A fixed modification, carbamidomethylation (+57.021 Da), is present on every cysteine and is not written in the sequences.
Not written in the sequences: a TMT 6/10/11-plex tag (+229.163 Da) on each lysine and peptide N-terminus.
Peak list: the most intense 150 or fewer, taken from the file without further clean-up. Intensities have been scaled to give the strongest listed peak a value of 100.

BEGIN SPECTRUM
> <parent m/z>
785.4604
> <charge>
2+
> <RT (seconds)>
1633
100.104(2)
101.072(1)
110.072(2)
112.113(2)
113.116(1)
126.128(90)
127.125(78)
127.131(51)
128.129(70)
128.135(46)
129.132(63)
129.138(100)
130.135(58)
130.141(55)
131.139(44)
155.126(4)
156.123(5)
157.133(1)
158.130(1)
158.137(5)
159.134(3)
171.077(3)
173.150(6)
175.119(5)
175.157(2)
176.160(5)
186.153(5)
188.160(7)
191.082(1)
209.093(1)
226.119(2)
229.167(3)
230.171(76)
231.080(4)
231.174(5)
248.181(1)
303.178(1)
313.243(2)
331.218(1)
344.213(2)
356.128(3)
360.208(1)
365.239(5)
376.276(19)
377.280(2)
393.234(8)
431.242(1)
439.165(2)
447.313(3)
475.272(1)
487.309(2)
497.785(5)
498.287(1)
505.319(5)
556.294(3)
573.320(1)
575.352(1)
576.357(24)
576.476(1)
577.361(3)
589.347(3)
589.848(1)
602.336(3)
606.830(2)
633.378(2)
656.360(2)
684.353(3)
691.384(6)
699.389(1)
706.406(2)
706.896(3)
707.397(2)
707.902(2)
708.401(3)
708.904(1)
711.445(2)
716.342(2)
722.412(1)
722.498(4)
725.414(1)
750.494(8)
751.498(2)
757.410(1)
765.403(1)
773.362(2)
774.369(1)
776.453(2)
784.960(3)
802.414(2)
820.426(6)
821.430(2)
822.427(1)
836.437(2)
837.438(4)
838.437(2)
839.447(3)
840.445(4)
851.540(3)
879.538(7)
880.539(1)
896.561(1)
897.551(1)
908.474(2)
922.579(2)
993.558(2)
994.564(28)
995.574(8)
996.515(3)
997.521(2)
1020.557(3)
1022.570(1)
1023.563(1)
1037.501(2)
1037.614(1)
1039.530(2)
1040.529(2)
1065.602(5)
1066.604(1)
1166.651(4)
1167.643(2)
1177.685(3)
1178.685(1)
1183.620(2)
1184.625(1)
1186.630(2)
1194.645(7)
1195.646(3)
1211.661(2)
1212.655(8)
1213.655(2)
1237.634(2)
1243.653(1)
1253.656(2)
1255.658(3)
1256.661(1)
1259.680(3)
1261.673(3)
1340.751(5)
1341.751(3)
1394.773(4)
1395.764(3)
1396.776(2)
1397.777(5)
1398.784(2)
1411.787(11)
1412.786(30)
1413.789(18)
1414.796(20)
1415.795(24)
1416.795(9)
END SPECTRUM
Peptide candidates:
- YKEDAEK (confidence 99%)
Modified residues: only the fixed ones
Elemental formula: C62[13C]12H119N12[15N]3O21
Monoisotopic mass: 1568.9019 Da
Precursor error: +2.8 ppm
Neutral mass: 1568.906 Da
Peak annotations:
126.128 reporter
127.125 reporter
127.131 reporter
128.129 reporter
128.135 reporter
129.132 reporter
129.138 reporter
130.135 reporter
130.141 reporter
131.139 reporter
230.171 cleaved tag
231.174 cleaved tag isotope
365.239 a(1)+
376.276 y(1)+
377.280 y(1)+ isotope
393.234 b(1)+
487.309 y(2)-H2O+
497.785 b(4)++
498.287 b(4)++ isotope
505.319 y(2)+
576.357 y(3)+
577.361 y(3)+ isotope
589.347 y(6)++
589.848 y(6)++ isotope
602.336 internal-KED
691.384 y(4)+
722.498 a(2)+
750.494 b(2)+
751.498 b(2)+ isotope
776.453 prec-H2O++
802.414 y(5)-H2O+
820.426 y(5)+
821.430 y(5)+ isotope
822.427 y(5)+ 2nd isotope
851.540 a(3)+
879.538 b(3)+
880.539 b(3)+ isotope
994.564 b(4)+
995.574 b(4)+ isotope
1065.602 b(5)+
1066.604 b(5)+ isotope
1166.651 a(6)+
1177.685 y(6)+
1178.685 y(6)+ isotope
1194.645 b(6)+
1195.646 b(6)+ isotope

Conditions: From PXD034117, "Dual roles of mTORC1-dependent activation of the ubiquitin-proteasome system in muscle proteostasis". The origin of the sample is Mus musculus. Sample details: material: skeletal muscle. Proteins were subjected to digestion with trypsin. The mass spectrometer used for acquisition was Q Exactive HF.